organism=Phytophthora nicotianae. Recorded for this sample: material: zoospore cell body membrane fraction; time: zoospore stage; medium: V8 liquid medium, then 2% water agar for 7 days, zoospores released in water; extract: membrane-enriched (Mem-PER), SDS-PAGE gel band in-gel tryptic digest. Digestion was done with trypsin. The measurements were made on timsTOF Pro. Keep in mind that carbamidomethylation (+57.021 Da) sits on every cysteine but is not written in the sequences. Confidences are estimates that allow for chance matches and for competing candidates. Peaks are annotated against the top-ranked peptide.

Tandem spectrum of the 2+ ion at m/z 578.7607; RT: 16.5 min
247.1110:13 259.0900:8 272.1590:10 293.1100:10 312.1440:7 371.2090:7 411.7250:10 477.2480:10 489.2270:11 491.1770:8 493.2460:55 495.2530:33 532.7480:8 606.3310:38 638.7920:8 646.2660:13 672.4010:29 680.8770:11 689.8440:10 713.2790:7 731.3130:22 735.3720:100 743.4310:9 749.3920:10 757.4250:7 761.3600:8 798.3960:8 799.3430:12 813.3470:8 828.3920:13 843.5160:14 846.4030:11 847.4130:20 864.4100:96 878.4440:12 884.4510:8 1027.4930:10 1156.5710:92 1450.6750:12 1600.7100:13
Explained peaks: 293.1100 [b2], 493.2460 [y4], 606.3310 [y5], 646.2660 [b5-H2O], 735.3720 [y6], 846.4030 [y7-H2O], 864.4100 [y7], 1027.4930 [y8]
Call: EYQ[Deamidated]ELMNTK
Confidence: 0.99
Modified residues: deamidation on Q3; Molecular formula: C49H77N11O19S; Calculated monoisotopic mass: 1155.5118 Da; Share of listed intensity explained: 42%; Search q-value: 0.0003; Species: Homo sapiens; Observed mass: 1155.507 Da; Order not fixed by the main ion series: M6-K9